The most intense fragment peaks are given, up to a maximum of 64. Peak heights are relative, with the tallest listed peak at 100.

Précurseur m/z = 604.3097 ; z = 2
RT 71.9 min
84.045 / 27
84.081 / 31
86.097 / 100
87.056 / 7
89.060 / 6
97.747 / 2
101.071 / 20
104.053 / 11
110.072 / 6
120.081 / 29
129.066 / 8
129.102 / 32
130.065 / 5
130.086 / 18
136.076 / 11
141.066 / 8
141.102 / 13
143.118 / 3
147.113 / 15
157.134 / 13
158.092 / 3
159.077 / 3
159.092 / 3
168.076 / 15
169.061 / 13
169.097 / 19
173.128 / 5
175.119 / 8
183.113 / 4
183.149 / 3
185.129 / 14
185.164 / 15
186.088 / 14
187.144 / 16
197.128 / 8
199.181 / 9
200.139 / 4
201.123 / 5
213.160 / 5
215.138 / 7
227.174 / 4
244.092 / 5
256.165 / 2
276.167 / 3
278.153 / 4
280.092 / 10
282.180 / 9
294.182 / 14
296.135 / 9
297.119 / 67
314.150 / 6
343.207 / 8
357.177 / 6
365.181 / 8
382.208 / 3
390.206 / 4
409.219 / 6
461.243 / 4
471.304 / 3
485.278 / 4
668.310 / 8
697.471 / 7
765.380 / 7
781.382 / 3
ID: QGQLLENMFK
Match confidence: 0.99
Theoretical neutral mass: 1206.6067 Da
Precursor mass error: -1.5 ppm
Share of listed intensity explained: 65%
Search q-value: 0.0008
Protein's organism: Priestia megaterium
Residues the ladder does not order: Q1-G2, E6-M8
Fragment annotation:
84.045 / 27 <immonium E-18>
84.081 / 31 <immonium K-17>
86.097 / 100 <immonium L/I>
87.056 / 7 <immonium N>
89.060 / 6 <?>
97.747 / 2 <?>
101.071 / 20 <a1>
104.053 / 11 <immonium M>
110.072 / 6 <?>
120.081 / 29 <immonium F>
129.066 / 8 <?>
129.102 / 32 <y1-18>
130.065 / 5 <?>
130.086 / 18 <y1-17>
136.076 / 11 <?>
141.066 / 8 <?>
141.102 / 13 <?>
143.118 / 3 <?>
147.113 / 15 <y1>
157.134 / 13 <?>
158.092 / 3 <a2>
159.077 / 3 <?>
159.092 / 3 <?>
168.076 / 15 <b2-18>
169.061 / 13 <b2-17>
169.097 / 19 <?>
173.128 / 5 <?>
175.119 / 8 <?>
183.113 / 4 <?>
183.149 / 3 <?>
185.129 / 14 <?>
185.164 / 15 <?>
186.088 / 14 <b2>
187.144 / 16 <?>
197.128 / 8 <?>
199.181 / 9 <int. LL-28>
200.139 / 4 <?>
201.123 / 5 <?>
213.160 / 5 <?>
215.138 / 7 <?>
227.174 / 4 <int. LL>
244.092 / 5 <int. EN>
256.165 / 2 <?>
276.167 / 3 <?>
278.153 / 4 <?>
280.092 / 10 <?>
282.180 / 9 <?>
294.182 / 14 <y2>
296.135 / 9 <b3-18>
297.119 / 67 <b3-17>
314.150 / 6 <b3>
343.207 / 8 <?>
357.177 / 6 <int. LEN>
365.181 / 8 <?>
382.208 / 3 <?>
390.206 / 4 <?>
409.219 / 6 <b4-18>
461.243 / 4 <?>
471.304 / 3 <?>
485.278 / 4 <?>
668.310 / 8 <y5>
697.471 / 7 <?>
765.380 / 7 <b7-18>
781.382 / 3 <y6>
Probably mixed in: IAPALIYGNTVILKPAR/3 at m/z 604.04, with y1 175.119, b2 185.129, b3 282.180, y3 343.207, y4 471.304, y6 697.471

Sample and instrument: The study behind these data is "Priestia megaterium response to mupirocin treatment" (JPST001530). organism=Priestia megaterium NBRC 15308 = ATCC 14581. The study examines the expression of two isoleucyl-tRNA synthetase genes (ileS1, constitutive; ileS2, stress-induced and conferring mupirocin resistance) in Priestia megaterium. Cells were grown under control conditions and with mupirocin, and their proteomes were analysed. Digest: trypsin. Run on Q Exactive.